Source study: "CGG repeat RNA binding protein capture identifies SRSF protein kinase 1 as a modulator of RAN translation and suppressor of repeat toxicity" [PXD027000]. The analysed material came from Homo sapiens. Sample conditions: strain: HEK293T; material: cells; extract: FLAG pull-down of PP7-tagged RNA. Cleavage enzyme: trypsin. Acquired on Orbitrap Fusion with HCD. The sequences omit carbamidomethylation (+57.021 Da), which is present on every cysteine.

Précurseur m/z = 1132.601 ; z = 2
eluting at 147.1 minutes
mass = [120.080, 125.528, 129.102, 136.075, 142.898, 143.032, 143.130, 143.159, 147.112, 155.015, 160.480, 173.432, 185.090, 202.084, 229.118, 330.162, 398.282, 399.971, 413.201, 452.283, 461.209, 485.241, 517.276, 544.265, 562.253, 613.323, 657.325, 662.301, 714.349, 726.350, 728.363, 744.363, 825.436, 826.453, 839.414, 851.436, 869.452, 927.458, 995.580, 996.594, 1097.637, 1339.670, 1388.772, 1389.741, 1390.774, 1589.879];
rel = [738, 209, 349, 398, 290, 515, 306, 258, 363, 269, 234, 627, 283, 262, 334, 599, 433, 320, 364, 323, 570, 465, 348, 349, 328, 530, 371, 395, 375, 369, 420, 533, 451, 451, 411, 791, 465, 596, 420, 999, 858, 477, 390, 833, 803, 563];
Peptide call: MTLDTLSIYETPSMGLLDK[+4.0251]K[+4.0251] (very likely)
Modified residues: a SILAC label on K19 and a SILAC label on K20
Elemental formula: C99H158[2H]8N22O33S2
Theoretical neutral mass: 2263.1931 Da
Explained intensity: 31%
Bond coverage: 7 of 19
Protein match: Eukaryotic translation initiation factor 3 subunit B (EIF3B, P55884)
Taxon: Homo sapiens
Fragment assignments:
136.075,imm Y
330.162,internal-TLD
398.282,y3
461.209,b4
562.253,b5
657.325,b6-18
744.363,b7-18
996.594,y9
1097.637,y10
1389.741,y12
1589.879,y14